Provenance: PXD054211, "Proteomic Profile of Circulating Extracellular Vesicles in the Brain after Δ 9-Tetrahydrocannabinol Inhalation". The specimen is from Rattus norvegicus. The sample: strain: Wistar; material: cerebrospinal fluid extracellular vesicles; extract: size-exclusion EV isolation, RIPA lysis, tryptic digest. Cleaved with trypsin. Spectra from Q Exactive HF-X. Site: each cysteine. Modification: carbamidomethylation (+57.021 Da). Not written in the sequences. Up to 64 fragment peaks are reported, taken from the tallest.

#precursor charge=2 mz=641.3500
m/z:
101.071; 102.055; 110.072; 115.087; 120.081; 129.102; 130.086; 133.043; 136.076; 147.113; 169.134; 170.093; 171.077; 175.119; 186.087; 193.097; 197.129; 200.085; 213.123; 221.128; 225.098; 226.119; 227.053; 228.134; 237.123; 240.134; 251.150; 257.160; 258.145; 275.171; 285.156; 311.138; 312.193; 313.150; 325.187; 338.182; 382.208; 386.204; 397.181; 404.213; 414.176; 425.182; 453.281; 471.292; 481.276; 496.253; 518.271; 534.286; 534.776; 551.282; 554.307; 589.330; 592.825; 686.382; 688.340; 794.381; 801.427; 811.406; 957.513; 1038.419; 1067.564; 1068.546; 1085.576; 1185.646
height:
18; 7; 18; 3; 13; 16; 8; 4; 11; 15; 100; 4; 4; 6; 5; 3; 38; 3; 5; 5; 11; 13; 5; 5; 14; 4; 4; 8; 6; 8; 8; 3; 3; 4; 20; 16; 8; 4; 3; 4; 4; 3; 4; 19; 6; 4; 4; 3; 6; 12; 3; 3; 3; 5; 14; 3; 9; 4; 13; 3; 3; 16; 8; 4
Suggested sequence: PVQGVIHFEQK
How sure: confident
Not ruled out: none
PTMs: none
Elemental formula: C59H92N16O16
Theoretical neutral mass: 1280.6877 Da
Precursor error: -1.8 ppm
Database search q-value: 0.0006
Measured neutral mass: 1280.685 Da
What each peak is: 169.13 a2 | 197.13 b2 | 325.19 b3 | 110.07 imm(H) | 101.07 imm(Q) | 1068.55 y9-NH3 | 129.10 y1-H2O | 147.11 y1 | 688.34 y5 | 120.08 imm(F) | 957.51 y8 | 551.28 y4 | 801.43 y6 | 285.16 int(VQG) | 130.09 y1-NH3 | 257.16 y2-H2O | 275.17 y2 | 382.21 b4 | 1085.58 y9 | 102.06 imm(E) | 258.15 y2-NH3 | 534.78 y9-NH3++ | 481.28 b5 | 228.13 int(VQ) | 186.09 int(QG) | 453.28 a5 | 251.15 int(IH) | 404.21 y3 | 414.18 int(HFE) | 386.20 y3-H2O | 592.83 y10++ | 1067.56 y9-H2O | 534.29 y9-H2O++